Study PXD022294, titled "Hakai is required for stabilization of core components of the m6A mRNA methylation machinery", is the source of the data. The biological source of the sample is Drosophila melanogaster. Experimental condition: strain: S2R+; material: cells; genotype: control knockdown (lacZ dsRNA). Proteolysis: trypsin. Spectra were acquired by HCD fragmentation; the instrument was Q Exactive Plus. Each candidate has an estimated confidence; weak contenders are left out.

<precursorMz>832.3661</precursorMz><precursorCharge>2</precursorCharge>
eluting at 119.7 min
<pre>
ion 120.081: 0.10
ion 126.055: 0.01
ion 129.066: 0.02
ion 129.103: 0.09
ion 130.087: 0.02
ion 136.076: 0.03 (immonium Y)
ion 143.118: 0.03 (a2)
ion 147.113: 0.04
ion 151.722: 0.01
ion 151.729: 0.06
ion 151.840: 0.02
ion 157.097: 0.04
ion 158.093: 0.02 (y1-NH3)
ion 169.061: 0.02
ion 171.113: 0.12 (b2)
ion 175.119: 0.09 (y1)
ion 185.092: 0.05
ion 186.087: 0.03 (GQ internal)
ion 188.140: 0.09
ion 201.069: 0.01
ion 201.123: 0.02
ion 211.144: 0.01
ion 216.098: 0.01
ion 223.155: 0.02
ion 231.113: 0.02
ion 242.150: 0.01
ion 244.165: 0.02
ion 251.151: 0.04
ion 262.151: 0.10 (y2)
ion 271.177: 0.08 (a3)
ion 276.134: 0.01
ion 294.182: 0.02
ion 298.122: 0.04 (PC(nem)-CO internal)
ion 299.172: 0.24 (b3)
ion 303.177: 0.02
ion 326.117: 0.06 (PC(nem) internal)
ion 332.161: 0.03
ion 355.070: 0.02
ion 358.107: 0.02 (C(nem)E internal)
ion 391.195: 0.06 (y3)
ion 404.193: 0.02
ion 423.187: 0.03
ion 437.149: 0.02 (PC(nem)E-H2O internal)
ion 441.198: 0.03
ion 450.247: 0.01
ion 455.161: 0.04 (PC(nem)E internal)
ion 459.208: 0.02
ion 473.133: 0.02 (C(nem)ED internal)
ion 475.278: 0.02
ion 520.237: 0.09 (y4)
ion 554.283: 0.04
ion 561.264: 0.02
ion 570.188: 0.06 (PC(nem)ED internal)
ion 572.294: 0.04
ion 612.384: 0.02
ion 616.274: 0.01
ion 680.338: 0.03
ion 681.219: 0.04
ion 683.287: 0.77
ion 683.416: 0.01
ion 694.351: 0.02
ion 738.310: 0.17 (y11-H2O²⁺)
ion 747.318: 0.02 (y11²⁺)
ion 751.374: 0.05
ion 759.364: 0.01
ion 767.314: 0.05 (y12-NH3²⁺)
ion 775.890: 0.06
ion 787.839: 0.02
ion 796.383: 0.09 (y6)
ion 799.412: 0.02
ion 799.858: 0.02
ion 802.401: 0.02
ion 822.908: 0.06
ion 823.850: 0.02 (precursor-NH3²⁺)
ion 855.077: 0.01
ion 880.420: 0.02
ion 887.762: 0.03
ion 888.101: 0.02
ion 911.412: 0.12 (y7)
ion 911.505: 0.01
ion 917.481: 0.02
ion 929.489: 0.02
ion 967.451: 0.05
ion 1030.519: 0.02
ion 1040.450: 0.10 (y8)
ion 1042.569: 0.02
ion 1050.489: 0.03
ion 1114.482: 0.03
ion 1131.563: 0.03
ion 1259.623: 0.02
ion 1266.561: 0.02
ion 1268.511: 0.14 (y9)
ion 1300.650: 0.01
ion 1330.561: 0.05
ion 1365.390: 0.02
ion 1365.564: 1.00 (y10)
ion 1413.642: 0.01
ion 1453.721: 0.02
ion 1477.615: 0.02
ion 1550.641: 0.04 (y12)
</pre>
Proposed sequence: IGQPC(nem)EDIYEESR (very strong, 99%)
PTMs: N-ethylmaleimide on C5; Formula: C70H106N18O27S; Monoisotopic mass: 1662.7196 Da; Explained intensity: 52%; Bonds covered: 11 of 12; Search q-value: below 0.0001; Organism: Drosophila melanogaster; Observed mass: 1662.718 Da; Stretches of unproven order: I8-Y9